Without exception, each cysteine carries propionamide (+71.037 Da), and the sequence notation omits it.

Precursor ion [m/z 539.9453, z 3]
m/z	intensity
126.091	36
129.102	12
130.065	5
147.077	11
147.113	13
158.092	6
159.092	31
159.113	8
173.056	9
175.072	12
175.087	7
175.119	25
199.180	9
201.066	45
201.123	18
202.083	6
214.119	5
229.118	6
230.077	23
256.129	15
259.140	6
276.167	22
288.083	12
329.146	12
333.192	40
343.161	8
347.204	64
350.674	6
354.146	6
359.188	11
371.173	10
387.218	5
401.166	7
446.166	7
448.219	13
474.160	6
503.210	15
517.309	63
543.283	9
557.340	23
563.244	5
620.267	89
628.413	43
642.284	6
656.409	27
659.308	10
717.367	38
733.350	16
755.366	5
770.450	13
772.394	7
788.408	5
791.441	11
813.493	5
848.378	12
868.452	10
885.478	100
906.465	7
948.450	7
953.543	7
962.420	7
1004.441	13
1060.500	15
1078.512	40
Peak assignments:
* 147.113 = y1 +K
* 333.192 = y2 +W
* 448.219 = y3 +D
* 563.244 = y4 +D
* 620.267 = y5 +G
* 733.350 = y6 +I
* 848.378 = y7 +D
* 962.420 = y8 +N
* 557.340 = b5
* 656.409 = b6 +V
* 770.450 = b7 +N
* 885.478 = b8 +D
* 129.102 = y1-H2O
* 868.452 = b8-NH3
* 199.180 = a2
* 628.413 = a6
* 288.083 = internal GDD
* 329.146 = internal VND
* 343.161 = internal NDI
* 401.166 = internal DIGD
* 474.160 = internal GDDW
* 159.092 = imm W
Putative peptide: LLRSSVNDIGDDWK - secure, 99%
Molecular formula: C70H112N20O24 | Calculated monoisotopic mass: 1616.8158 Da | Intensity explained: 44% | Cleavages seen: 9 of 13 | Protein match: Avidin (AVD, P02701) | Organism: Gallus gallus | Peptide ends: one end was not made by the enzyme | Residues the ladder does not order: L1-S5

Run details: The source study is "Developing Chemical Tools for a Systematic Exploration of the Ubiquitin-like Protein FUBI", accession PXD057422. Species of origin: Homo sapiens. Digestion was done with trypsin. Spectrometer: Orbitrap Exploris 480. The peak lists were processed by MaxQuant, which moves fragments of known charge to their 1+ m/z.